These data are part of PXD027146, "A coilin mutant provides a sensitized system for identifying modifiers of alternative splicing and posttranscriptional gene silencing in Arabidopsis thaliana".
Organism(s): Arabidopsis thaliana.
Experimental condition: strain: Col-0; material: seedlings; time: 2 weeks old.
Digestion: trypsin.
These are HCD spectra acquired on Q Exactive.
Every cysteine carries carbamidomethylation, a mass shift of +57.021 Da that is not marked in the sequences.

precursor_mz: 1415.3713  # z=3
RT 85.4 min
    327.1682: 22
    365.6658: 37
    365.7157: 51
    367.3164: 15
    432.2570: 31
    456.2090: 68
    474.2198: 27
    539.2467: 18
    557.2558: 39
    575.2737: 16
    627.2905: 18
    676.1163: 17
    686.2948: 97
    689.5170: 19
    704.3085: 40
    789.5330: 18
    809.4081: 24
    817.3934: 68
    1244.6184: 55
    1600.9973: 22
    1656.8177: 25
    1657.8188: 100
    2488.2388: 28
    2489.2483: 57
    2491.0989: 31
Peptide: [Carbamyl]-SLTETELLPITEADSIPSASGVYAVYDKSDELQFVGISR (0.40)
Neutral mass: 4243.092 Da
Peak annotations:
327.17: b3-H2O
432.26: y4
456.21: b4-H2O
474.22: b4
557.26: b5-H2O
575.27: b5
686.29: b6-H2O
704.31: b6
817.39: b7
1244.62: y23^2
1656.82: y14
1657.82: y31^2
2488.24: y23
2489.25: b24